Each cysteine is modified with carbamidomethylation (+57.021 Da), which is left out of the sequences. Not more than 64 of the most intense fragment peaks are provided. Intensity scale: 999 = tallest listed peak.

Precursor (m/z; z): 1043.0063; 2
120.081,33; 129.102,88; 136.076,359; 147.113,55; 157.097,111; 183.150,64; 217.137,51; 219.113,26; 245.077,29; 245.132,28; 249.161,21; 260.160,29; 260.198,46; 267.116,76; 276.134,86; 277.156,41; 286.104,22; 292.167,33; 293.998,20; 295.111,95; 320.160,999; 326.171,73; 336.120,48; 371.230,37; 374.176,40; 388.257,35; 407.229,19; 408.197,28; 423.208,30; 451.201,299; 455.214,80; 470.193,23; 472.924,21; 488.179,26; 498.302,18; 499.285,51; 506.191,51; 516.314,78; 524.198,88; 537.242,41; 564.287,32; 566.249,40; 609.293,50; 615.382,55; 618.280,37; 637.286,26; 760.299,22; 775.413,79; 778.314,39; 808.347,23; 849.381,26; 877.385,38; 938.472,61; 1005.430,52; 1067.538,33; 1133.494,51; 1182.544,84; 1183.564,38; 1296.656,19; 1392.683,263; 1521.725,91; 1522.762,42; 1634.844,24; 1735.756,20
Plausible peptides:
#1 (carb)-IYMIEPIDEYCVQQLK: confident
Precursor mass error: +1.1 ppm
Intensity explained: 75%
Cleavages seen: 13 of 15
Organism: Homo sapiens
Labelled peaks:
120.081,33 ?; 129.102,88 a1; 136.076,359 immonium Y; 147.113,55 y1; 157.097,111 b1; 183.150,64 ?; 217.137,51 internal MI-CO; 219.113,26 ?; 245.077,29 internal DE; 245.132,28 internal MI; 249.161,21 ?; 260.160,29 ?; 260.198,46 y2; 267.116,76 internal YM-CO; 276.134,86 ?; 277.156,41 ?; 286.104,22 ?; 292.167,33 a2; 293.998,20 ?; 295.111,95 internal YM; 320.160,999 b2; 326.171,73 internal PID; 336.120,48 ?; 371.230,37 y3-NH3; 374.176,40 internal MIE; 388.257,35 y3; 407.229,19 ?; 408.197,28 internal YMI; 423.208,30 a3; 451.201,299 b3; 455.214,80 internal EPID; 470.193,23 ?; 472.924,21 ?; 488.179,26 ?; 498.302,18 y4-H2O; 499.285,51 y4-NH3; 506.191,51 ?; 516.314,78 y4; 524.198,88 ?; 537.242,41 internal YMIE; 564.287,32 b4; 566.249,40 ?; 609.293,50 ?; 615.382,55 y5; 618.280,37 internal PIDEY; 637.286,26 ?; 760.299,22 ?; 775.413,79 y6; 778.314,39 ?; 808.347,23 ?; 849.381,26 ?; 877.385,38 ?; 938.472,61 y7; 1005.430,52 ?; 1067.538,33 ?; 1133.494,51 ?; 1182.544,84 y9; 1183.564,38 ?; 1296.656,19 ?; 1392.683,263 y11; 1521.725,91 y12; 1522.762,42 ?; 1634.844,24 ?; 1735.756,20 ?

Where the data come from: The sample was taken from Homo sapiens. Recorded for this sample: clinical group: histologically normal; time: adult; material: monocytes; extract: basic reversed-phase peptide fractionation; method: basic reversed-phase fractionation, LTQ Orbitrap Elite; fraction: 13. These are HCD spectra.